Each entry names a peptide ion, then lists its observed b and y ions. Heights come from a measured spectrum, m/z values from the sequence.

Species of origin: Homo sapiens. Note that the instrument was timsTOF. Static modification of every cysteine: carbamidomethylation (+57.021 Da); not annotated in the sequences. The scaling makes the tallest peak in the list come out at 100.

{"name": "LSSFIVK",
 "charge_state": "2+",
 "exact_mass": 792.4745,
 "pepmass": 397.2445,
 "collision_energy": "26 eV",
 "peaks": [[246.181, 23, "y2"], [288.155, 24, "b3"], [435.224, 18, "b4"], [506.334, 22, "y4"], [593.366, 66, "y5"], [680.398, 100, "y6"]]}

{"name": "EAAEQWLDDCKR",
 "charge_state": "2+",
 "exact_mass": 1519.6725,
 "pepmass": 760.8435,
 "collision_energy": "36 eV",
 "peaks": [[201.087, 84, "b2"], [303.214, 62, "y2"], [401.167, 49, "b4"], [463.245, 100, "y3"], [529.225, 20, "b5"], [578.271, 57, "y4"], [693.298, 48, "y5"], [715.305, 32, "b6"], [806.383, 50, "y6"], [828.389, 43, "b7"], [943.416, 24, "b8"], [992.462, 24, "y7"], [1120.520, 27, "y8"], [1218.473, 27, "b10"], [1320.600, 25, "y10"]]}

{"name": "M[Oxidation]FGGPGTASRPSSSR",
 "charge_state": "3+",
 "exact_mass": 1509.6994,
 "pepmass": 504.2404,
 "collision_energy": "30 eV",
 "peaks": [[295.111, 22, "b2"], [352.133, 10, "b3"], [388.704, 17, "y7++"], [409.154, 7, "b4"], [424.223, 19, "y8++"], [436.215, 12, "y4"], [474.746, 27, "y9++"], [503.257, 40, "y10++"], [506.207, 17, "b5"], [533.268, 24, "y5"], [551.784, 42, "y11++"], [580.294, 30, "y12++"], [608.805, 100, "y13++"], [664.276, 18, "b7"], [682.339, 12, "y14++"], [735.313, 8, "b8"]]}

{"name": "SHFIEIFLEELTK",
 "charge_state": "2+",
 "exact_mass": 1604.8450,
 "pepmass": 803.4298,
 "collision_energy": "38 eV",
 "peaks": [[225.098, 48, "b2"], [361.245, 59, "y3"], [372.167, 100, "b3"], [485.251, 59, "b4"], [490.287, 60, "y4"], [614.293, 87, "b5"], [619.330, 83, "y5"], [727.377, 37, "b6"], [732.414, 75, "y6"], [874.446, 42, "b7"], [879.482, 52, "y7"], [987.530, 74, "b8"], [992.566, 38, "y8"], [1116.572, 36, "b9"], [1121.609, 33, "y9"], [1234.693, 73, "y10"], [1358.699, 74, "b11"], [1381.761, 31, "y11"]]}

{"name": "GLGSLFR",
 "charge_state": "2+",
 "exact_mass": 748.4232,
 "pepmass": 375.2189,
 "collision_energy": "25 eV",
 "peaks": [[322.187, 10, "y2"], [435.271, 24, "y3"], [522.303, 17, "y4"], [579.325, 100, "y5"], [692.409, 20, "y6"]]}

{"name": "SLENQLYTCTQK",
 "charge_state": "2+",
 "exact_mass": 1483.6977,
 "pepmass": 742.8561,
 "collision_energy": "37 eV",
 "peaks": [[201.123, 40, "b2"], [330.166, 32, "b3"], [376.219, 20, "y3"], [536.250, 29, "y4"], [572.267, 33, "b5"], [637.297, 28, "y5"], [685.352, 30, "b6"], [800.361, 100, "y6"], [848.415, 29, "b7"], [913.445, 32, "y7"], [949.463, 19, "b8"], [1041.503, 31, "y8"], [1155.546, 20, "y9"], [1284.589, 17, "y10"]]}

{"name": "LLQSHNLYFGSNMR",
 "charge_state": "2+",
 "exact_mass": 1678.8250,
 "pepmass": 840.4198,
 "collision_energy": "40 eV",
 "peaks": [[355.234, 37, "b3"], [442.266, 40, "b4"], [507.234, 37, "y4"], [564.256, 47, "y5"], [579.325, 40, "b5"], [693.368, 30, "b6"], [711.324, 38, "y6"], [806.452, 55, "b7"], [874.388, 48, "y7"], [969.515, 39, "b8"], [987.472, 44, "y8"], [1101.515, 100, "y9"], [1116.584, 25, "b9"], [1173.605, 21, "b10"], [1238.573, 44, "y10"], [1325.606, 20, "y11"]]}

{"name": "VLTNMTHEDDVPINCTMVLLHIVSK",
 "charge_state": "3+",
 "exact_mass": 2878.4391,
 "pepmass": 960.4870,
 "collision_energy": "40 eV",
 "peaks": [[428.250, 43, "b4"], [446.297, 48, "y4"], [454.800, 62, "y8++"], [520.320, 51, "y9++"], [559.291, 17, "b5"], [583.356, 32, "y5"], [628.285, 69, "b11++"], [650.859, 100, "y11++"], [696.440, 73, "y6"], [707.881, 37, "y12++"], [790.375, 43, "b14++"], [809.524, 23, "y7"], [812.949, 37, "y14++"], [862.484, 86, "y15++"], [908.593, 26, "y8"], [1035.968, 20, "b18++"], [1039.633, 42, "y9"], [1041.467, 13, "b9"], [1042.032, 15, "y18++"], [1110.561, 28, "y19++"], [1140.681, 60, "y10"], [1156.494, 25, "b10"], [1255.562, 23, "b11"], [1274.124, 29, "b22++"], [1300.712, 24, "y11"], [1323.658, 17, "b23++"], [1334.151, 34, "y23++"], [1352.615, 62, "b12"], [1414.755, 31, "y12"], [1465.699, 16, "b13"]]}

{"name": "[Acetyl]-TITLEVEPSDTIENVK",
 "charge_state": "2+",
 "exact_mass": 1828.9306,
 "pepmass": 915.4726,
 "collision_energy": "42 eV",
 "peaks": [[246.181, 31, "y2"], [257.150, 23, "b2"], [358.197, 10, "b3"], [360.224, 15, "y3"], [471.281, 28, "b4"], [489.267, 33, "y4"], [600.324, 31, "b5"], [602.351, 13, "y5"], [699.392, 15, "b6"], [703.398, 22, "y6"], [828.435, 19, "b7"], [1002.510, 100, "y9"], [1131.553, 38, "y10"], [1230.621, 50, "y11"], [1359.664, 14, "y12"], [1472.748, 8, "y13"], [1573.796, 15, "y14"], [1584.764, 9, "b14"]]}

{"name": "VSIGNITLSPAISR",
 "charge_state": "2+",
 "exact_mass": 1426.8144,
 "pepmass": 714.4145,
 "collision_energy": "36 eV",
 "peaks": [[375.235, 48, "y3"], [446.272, 9, "y4"], [471.256, 55, "b5"], [543.325, 25, "y5"], [584.340, 59, "b6"], [630.357, 57, "y6"], [685.388, 14, "b7"], [743.441, 33, "y7"], [798.472, 11, "b8"], [844.489, 100, "y8"], [885.504, 18, "b9"], [957.573, 17, "y9"], [982.557, 15, "b10"], [1071.616, 26, "y10"], [1128.637, 22, "y11"], [1241.721, 10, "y12"]]}

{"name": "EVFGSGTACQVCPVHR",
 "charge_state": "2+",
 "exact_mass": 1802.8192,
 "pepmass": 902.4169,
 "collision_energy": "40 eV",
 "peaks": [[312.178, 76, "y2"], [508.299, 58, "y4"], [520.240, 47, "b5"], [668.330, 79, "y5"], [749.346, 56, "b8"], [767.398, 100, "y6"], [1055.487, 49, "y8"], [1126.524, 31, "y9"], [1227.572, 43, "y10"], [1284.594, 23, "y11"], [1371.626, 39, "y12"], [1629.715, 27, "b15"]]}